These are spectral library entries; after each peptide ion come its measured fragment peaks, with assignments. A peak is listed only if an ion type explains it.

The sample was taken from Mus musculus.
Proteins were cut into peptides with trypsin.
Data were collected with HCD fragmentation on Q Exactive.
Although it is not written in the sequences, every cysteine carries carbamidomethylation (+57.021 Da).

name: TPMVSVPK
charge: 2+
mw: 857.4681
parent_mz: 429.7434
mz: [60.045, 70.066, 72.082, 74.061, 84.082, 104.054, 129.103, 130.087, 147.113, 171.113, 199.108, 226.155, 244.166, 328.169, 330.149, 343.236, 379.218, 415.202, 529.338, 660.374]
intensity: [31, 100, 50, 21, 20, 14, 38, 7, 14, 20, 11, 21, 53, 5, 4, 4, 47, 4, 14, 13]
label: ["immonium S", "immonium P", "immonium V", "a1", "immonium K-NH3", "immonium M", "y1-H2O", "y1-NH3", "y1", "a2", "b2", "y2-H2O", "y2", "internal PMV", "b3", "y3", "y7++", "internal PMVS", "y5", "y6"]
Probability: 0.99

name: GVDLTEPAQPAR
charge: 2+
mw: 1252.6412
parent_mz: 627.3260
mz: [101.072, 102.056, 129.102, 157.097, 175.119, 201.123, 229.119, 272.124, 297.156, 320.184, 343.208, 471.272, 486.255, 639.357, 768.409, 869.452, 982.528, 1097.544]
intensity: [13, 4, 28, 12, 16, 12, 4, 34, 5, 5, 20, 4, 4, 100, 21, 41, 4, 7]
label: ["immonium Q", "immonium E", "a2", "b2", "y1", "internal DL-CO", "internal DL", "b3", "internal PAQ", "y6++", "y3", "y4", "b5", "y6", "y7", "y8", "y9", "y10"]
Probability: 0.90

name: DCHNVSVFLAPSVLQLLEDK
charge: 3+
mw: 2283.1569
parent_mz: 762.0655
mz: [185.093, 242.150, 262.141, 480.206, 525.306, 527.170, 571.328, 617.346, 626.237, 695.261, 713.267, 728.379, 745.403, 794.324, 812.336, 858.499, 957.563, 959.401, 1072.501, 1141.647, 1143.524, 1212.690]
intensity: [7, 7, 20, 7, 7, 10, 33, 12, 29, 11, 9, 11, 12, 41, 31, 31, 10, 51, 9, 100, 11, 8]
label: ["internal PS", "internal LQ", "y2", "b8++", "internal PSVLQ", "b4", "y10++", "y5", "b5", "b6-H2O", "b6", "y6-NH3", "y6", "b7-H2O", "b7", "y7", "y8", "b8", "b9", "y10", "b10", "y11"]
Probability: 0.99

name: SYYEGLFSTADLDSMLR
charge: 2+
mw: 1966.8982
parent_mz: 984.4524
mz: [136.076, 175.118, 223.107, 251.103, 288.204, 293.113, 348.194, 350.136, 506.275, 734.383, 1021.487, 1108.528, 1255.592, 1425.716]
intensity: [66, 11, 9, 13, 19, 10, 14, 13, 19, 15, 19, 100, 81, 38]
label: ["immonium Y", "y1", "a2", "b2", "y2", "internal YE", "internal LFS", "internal YEG", "y4", "y6", "y9", "y10", "y11", "y13"]
Probability: 0.90